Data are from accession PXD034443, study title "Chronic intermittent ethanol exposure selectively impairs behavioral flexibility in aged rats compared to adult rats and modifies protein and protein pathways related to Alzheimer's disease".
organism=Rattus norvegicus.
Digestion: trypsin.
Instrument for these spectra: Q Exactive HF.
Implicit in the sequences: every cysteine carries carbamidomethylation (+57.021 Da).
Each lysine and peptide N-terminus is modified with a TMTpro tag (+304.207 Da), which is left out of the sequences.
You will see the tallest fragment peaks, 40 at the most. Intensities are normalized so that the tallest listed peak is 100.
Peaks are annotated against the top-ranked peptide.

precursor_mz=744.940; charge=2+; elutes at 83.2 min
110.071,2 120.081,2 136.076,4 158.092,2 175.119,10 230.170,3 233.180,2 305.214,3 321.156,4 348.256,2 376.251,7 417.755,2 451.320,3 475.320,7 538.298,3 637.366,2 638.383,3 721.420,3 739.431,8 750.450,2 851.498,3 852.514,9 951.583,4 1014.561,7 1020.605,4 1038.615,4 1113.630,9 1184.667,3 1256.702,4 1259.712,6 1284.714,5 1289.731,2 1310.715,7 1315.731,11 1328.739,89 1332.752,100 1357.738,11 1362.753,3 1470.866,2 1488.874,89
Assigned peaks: 136.076 -> imm. Y, 158.092 -> y1-NH3, 175.119 -> y1, 305.214 -> cleaved tag, 321.156 -> y2-NH3, 348.256 -> a1, 376.251 -> b1, 475.320 -> b2, 538.298 -> y4, 637.366 -> y5, 638.383 -> b3, 721.420 -> b4-H2O, 739.431 -> b4, 750.450 -> y6, 851.498 -> y7, 852.514 -> b5, 951.583 -> b6, 1014.561 -> y8, 1020.605 -> b7-H2O, 1038.615 -> b7, 1113.630 -> y9, 1488.874 -> p
Shortlist:
#1 AVYTLVSLYR | very high, 99%
PTMs: only the fixed ones; Elemental formula: C64[13C]7H114N14[15N]2O18; Calculated mass: 1487.8673 Da; Share of listed intensity explained: 42%; Observed mass: 1487.865 Da